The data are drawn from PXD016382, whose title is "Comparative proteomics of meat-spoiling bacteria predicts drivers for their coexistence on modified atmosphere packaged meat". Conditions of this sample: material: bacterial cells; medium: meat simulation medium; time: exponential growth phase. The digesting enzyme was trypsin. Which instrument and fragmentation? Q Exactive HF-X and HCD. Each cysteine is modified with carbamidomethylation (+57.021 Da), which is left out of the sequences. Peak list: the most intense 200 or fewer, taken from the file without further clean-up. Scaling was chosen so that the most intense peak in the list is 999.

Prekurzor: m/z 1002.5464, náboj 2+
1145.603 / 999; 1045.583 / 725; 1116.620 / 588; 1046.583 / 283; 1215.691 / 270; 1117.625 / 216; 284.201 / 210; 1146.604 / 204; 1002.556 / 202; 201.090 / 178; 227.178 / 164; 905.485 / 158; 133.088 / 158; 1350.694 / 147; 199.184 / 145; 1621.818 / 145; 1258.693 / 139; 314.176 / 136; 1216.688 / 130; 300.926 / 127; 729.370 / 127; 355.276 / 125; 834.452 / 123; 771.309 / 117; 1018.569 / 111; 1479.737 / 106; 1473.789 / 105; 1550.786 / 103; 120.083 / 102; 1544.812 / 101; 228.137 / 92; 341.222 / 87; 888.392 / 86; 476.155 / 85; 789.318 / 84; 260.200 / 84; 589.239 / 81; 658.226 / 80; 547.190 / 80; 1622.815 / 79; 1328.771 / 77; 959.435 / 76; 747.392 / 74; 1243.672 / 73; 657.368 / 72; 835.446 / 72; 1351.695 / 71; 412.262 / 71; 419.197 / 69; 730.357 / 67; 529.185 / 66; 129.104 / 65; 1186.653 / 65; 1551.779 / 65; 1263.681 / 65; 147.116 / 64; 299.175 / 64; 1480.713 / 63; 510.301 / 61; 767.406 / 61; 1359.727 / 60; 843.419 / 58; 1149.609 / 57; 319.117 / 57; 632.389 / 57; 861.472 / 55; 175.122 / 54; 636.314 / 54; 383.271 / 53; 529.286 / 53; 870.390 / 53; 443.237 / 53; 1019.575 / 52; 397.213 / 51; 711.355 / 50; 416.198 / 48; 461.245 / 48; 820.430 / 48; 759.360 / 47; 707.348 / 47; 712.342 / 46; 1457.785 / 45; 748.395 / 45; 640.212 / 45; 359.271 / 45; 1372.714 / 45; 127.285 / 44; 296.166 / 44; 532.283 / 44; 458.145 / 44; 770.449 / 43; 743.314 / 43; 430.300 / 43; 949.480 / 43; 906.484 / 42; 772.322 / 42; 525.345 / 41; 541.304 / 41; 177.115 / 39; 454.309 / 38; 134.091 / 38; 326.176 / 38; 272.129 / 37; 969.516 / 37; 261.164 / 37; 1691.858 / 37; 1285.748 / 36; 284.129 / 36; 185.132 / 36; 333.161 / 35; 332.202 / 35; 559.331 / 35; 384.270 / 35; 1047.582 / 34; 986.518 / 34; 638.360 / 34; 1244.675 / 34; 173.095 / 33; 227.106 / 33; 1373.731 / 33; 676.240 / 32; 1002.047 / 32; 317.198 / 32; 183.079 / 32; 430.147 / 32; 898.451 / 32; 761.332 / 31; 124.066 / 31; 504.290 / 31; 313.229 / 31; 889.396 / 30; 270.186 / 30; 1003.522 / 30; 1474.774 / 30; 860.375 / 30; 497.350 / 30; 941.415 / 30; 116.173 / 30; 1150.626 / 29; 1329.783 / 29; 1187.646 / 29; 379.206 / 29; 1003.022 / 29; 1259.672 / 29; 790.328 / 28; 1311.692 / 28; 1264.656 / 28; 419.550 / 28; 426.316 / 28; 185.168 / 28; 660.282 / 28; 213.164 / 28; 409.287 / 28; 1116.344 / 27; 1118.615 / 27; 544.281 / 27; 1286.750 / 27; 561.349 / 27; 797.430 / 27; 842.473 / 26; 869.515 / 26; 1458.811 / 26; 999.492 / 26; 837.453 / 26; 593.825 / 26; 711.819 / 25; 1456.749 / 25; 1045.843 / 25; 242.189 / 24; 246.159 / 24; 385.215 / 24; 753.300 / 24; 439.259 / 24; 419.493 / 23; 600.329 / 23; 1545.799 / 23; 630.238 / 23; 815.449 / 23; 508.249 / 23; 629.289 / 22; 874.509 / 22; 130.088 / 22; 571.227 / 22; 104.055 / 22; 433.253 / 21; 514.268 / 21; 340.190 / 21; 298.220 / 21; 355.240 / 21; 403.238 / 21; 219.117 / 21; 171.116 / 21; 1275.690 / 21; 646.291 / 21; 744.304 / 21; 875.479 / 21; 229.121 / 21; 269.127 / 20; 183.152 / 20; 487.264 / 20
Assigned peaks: 104.055 -> immonium M | 129.104 -> y1-H2O | 130.088 -> y1-NH3 | 147.116 -> y1 | 199.184 -> a2 | 227.178 -> b2 | 228.137 -> int. GVA | 242.189 -> y2-H2O | 260.200 -> y2 | 270.186 -> int. IGV | 272.129 -> int. AAE | 284.201 -> b3 | 299.175 -> int. GVAA | 341.222 -> int. IGVA | 355.276 -> a4 | 359.271 -> y3 | 383.271 -> b4 | 426.316 -> a5 | 454.309 -> b5 | 497.350 -> a6 | 525.345 -> b6 | 561.349 -> y5 | 632.389 -> y6 | 834.452 -> y8 | 837.453 -> b9-H2O | 905.485 -> y9 | 906.484 -> y9 isotope | 986.518 -> b10 | 1018.569 -> y10 | 1019.575 -> y10 isotope | 1149.609 -> y11 | 1350.694 -> y13 | 1351.695 -> y13 isotope | 1372.714 -> b14 | 1479.737 -> y14 | 1550.786 -> y15 | 1551.779 -> y15 isotope | 1621.818 -> y16 | 1622.815 -> y16 isotope
Peptide: LIGVAAESNMLASDAMAVIK
Chance of being right: 0.99
Theoretical neutral mass: 2003.0431 Da | Intensity explained: 22% | Protein match: Glutamine--fructose-6-phosphate aminotransferase [isomerizing] (glmS, A0A2X0QFP9) | Protein positions: 180-199 | Organism: Brochothrix thermosphacta | Specificity: one end was not made by the enzyme